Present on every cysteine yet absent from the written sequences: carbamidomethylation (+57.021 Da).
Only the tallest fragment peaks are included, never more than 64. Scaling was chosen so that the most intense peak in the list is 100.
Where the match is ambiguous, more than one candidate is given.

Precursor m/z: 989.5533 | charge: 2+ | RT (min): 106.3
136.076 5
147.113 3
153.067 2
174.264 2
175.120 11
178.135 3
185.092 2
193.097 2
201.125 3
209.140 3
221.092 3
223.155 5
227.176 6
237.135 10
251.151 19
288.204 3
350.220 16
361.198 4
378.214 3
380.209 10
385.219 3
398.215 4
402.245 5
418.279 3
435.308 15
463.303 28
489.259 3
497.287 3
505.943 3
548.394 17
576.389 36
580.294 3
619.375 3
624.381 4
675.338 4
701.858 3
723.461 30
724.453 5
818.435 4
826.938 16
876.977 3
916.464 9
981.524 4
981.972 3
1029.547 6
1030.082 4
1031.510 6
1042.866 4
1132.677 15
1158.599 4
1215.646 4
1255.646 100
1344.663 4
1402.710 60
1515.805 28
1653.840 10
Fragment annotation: 175.120 [y1], 288.204 [y2], 402.245 [y3], 916.464 [y7], 1029.547 [y8], 1158.599 [y9], 1255.646 [y10], 1402.710 [y11], 701.858 [y11++], 1515.805 [y12], 826.938 [y13++], 227.176 [b2], 463.303 [b4], 576.389 [b5], 723.461 [b6], 385.219 [y3-NH3], 435.308 [a4], 548.394 [a5], 209.140 [internal VH-CO], 223.155 [internal HL-CO], 237.135 [internal VH], 251.151 [internal HL], 350.220 [internal LVH], 497.287 [internal VHLF]
Sequence: LLVHLFPELFTHENLR (prob. 99%)
Elemental formula: C94H144N24O23
Mass error: +4.3 ppm
Matched intensity: 76%
Backbone bonds with an ion: 11 of 15
From protein: BEN domain-containing protein 3 (BEND3, Q5T5X7)
Protein's organism: Homo sapiens
Observed mass: 1977.092 Da

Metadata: The sample material stems from Homo sapiens. Sample conditions: treatment: SP1 motif DNA; method: label-free; digestion: trypsin and LysC. Digestion enzyme: trypsin. The experiment used HCD for fragmentation.